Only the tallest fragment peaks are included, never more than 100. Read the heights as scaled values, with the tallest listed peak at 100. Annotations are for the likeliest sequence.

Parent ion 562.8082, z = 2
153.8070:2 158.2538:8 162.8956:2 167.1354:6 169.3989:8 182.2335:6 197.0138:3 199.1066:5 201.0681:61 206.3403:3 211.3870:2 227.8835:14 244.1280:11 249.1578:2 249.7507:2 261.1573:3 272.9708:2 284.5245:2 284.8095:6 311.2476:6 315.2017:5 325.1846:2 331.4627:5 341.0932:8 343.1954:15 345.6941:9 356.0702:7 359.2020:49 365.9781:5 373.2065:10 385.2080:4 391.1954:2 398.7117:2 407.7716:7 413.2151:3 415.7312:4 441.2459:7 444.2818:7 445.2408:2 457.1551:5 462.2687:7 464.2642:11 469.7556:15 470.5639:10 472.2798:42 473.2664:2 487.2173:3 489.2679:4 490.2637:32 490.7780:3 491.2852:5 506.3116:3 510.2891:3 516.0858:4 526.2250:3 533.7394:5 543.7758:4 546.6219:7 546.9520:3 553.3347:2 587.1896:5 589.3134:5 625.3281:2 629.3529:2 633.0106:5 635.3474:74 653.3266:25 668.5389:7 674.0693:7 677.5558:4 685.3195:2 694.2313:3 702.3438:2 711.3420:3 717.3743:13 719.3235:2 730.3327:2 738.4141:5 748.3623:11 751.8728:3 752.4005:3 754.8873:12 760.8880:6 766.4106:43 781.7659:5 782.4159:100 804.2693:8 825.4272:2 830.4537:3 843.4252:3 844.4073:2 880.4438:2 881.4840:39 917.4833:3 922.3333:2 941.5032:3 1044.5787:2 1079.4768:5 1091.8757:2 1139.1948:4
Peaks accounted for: 244.1280 [b3], 315.2017 [a4], 325.1846 [b4-18], 343.1954 [b4], 359.2020 [y3], 441.2459 [y7^2], 462.2687 [a5], 490.2637 [b5], 490.7780 [y8^2], 510.2891 [y9-18^2], 625.3281 [a6], 635.3474 [y5], 653.3266 [b6], 738.4141 [a7], 766.4106 [b7], 782.4159 [y6], 881.4840 [y7]
Ranking: {"SGVVFYLPSR": "99%"}
Modified residues: none | Molecular formula: C53H81N13O14 | Precursor error: -0.7 ppm | Share of listed intensity explained: 47% | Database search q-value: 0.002 | Neutral mass: 1123.602 Da | Cleavage: one end was not made by the enzyme

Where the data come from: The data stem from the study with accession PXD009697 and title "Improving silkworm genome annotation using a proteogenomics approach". The sample is from Bombyx mori. Cleavage enzyme: trypsin. MS instrument: LTQ Orbitrap.